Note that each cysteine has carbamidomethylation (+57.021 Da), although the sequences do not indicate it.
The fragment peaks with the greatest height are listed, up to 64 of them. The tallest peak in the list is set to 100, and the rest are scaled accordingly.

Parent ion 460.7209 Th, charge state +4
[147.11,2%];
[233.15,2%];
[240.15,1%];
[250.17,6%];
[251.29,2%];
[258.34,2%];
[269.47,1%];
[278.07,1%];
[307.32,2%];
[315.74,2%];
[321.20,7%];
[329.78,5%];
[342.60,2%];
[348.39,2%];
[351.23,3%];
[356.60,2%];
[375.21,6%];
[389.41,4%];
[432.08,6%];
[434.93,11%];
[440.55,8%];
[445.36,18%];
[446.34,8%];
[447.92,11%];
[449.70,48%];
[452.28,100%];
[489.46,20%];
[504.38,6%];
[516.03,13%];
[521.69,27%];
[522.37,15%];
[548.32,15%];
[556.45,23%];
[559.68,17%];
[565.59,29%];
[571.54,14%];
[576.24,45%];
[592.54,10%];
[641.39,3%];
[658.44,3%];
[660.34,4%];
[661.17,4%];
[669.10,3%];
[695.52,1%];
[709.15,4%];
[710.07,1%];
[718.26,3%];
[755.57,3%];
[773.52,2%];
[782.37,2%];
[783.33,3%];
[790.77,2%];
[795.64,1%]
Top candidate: NYKDHANELNHEVEK 99%
Mods: none
Molecular formula: C78H118N24O28
Monoisotopic mass: 1838.8547 Da
Share of listed intensity explained: 28%
Cleavages seen: 8 of 14
From protein: Uncharacterized protein SAV0968 (SAV0968, Q99VC2)
Taxon: Staphylococcus aureus
Labelled peaks:
- 576.24: y14(3+)
- 565.59: b14(3+)
- 556.45: y9(2+)
- 489.46: b12(3+)
- 434.93: y7(2+)
- 250.17: a2
- 375.21: y3
- 329.78: b5(2+)
- 658.44: b5
- 669.10: b11(2+)
- 755.57: y6

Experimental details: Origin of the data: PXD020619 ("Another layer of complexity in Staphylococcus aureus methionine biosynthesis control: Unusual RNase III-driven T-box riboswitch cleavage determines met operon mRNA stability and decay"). Biological source: Staphylococcus aureus subsp. aureus str. Newman. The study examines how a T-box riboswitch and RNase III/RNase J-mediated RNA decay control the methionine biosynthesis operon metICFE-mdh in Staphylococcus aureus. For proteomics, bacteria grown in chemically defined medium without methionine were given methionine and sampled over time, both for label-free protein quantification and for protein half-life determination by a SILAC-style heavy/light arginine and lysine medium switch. The peptides come from proteins digested with trypsin. Fragment tolerance: 0.5 m/z.